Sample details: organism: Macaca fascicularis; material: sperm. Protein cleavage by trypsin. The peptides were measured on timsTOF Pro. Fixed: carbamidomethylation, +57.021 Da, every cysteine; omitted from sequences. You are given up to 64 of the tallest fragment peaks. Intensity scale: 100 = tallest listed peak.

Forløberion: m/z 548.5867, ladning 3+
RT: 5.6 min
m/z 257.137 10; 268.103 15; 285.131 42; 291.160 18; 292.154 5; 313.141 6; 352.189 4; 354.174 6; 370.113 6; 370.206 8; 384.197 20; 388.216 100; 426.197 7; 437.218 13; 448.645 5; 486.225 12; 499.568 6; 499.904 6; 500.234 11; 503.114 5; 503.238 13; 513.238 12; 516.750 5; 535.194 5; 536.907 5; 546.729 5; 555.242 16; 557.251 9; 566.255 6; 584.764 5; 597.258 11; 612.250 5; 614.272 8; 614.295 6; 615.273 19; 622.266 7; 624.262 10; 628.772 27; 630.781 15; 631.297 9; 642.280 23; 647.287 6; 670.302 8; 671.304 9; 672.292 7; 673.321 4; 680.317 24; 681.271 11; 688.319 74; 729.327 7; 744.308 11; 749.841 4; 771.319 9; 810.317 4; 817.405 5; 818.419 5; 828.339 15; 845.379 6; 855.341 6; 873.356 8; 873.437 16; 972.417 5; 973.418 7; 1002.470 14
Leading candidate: FHVEEEGKGQDPSGK
Certainty: 99%
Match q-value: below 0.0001 | Order not shown by the fragments: S13-K15
Assigned peaks: 257.137 is a2+, 285.131 is b2+, 291.160 is y3+, 370.206 is y4-H2O+, 384.197 is b3+, 388.216 is y4+, 437.218 is y9++, 499.568 is y14+++, 499.904 is y14+++ M+1, 503.238 is y5+, 513.238 is b4+, 557.251 is y11-H2O++, 566.255 is y11++, 614.272 is y6-NH3+, 622.266 is y12-NH3++, 624.262 is b5-H2O+, 628.772 is b11++, 630.781 is y12++, 631.297 is y6+, 642.280 is b5+, 670.302 is y7-H2O+, 680.317 is y13++, 688.319 is y7+, 771.319 is b6+, 810.317 is b7-H2O+, 828.339 is b7+, 873.437 is y9+, 1002.470 is y10+